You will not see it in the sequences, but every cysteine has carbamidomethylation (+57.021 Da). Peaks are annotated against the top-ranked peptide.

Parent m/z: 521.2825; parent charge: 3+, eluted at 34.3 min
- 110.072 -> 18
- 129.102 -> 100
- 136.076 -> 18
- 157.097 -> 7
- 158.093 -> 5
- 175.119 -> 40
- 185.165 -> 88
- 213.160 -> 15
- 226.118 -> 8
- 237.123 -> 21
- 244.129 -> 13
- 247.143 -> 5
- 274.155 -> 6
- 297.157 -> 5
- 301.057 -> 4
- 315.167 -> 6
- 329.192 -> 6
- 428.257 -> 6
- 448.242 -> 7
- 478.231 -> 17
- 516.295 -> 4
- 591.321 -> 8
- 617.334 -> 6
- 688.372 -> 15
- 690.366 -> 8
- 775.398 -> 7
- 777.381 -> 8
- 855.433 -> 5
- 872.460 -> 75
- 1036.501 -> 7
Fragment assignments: [(175.119, "y1 +R"), (329.192, "y3 +PG"), (428.257, "y4 +V"), (591.321, "y5 +Y"), (688.372, "y6 +P"), (775.398, "y7 +S"), (872.460, "y8 +P"), (448.242, "b4"), (690.366, "b6 +IE"), (617.334, "b11++"), (158.093, "y1-NH3"), (855.433, "y8-NH3"), (110.072, "imm. H"), (136.076, "imm. Y")]
Sequence: RHPGIEPSPYVPGR
Conf.: highly likely, 90%
Alternatives: VLADKYPSATNVQR [less likely, 5%]
Different peptides fit this precursor.
Modified residues: none
Theoretical neutral mass: 1560.8161 Da
Backbone bonds with an ion: 8 of 13
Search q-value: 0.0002
Stretches of unproven order: R1-G4, I5-E6, P12-G13

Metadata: Origin (species): Microbacterium sp. LEw-1055. The sample: strain: Viu22. The digest was prepared with trypsin. The data come from Q Exactive HF.